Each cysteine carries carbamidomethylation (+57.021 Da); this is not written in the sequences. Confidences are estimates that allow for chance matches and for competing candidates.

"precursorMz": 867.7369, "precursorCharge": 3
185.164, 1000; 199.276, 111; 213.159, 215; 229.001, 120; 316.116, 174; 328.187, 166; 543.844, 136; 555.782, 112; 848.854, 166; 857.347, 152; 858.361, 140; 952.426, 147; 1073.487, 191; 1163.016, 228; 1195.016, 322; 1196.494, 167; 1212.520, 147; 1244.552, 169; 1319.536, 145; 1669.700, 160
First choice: IVDEAVQIHGGYGYM(ox)QEYEVER (60%)
Ions assigned:
* 185.164 = a2
* 213.159 = b2
* 328.187 = b3
* 858.361 = y14-H2O^2+
* 952.426 = y7
* 1163.016 = y20-CH4SO^2+
* 1195.016 = y20^2+
* 1244.552 = y21^2+
* 1319.536 = y10

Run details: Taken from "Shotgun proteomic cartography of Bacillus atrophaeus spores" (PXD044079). The sample was sourced from Bacillus atrophaeus ATCC 9372. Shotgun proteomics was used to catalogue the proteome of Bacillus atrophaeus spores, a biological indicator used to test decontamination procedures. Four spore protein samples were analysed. The digestion used trypsin. Instrument | Q Exactive HF.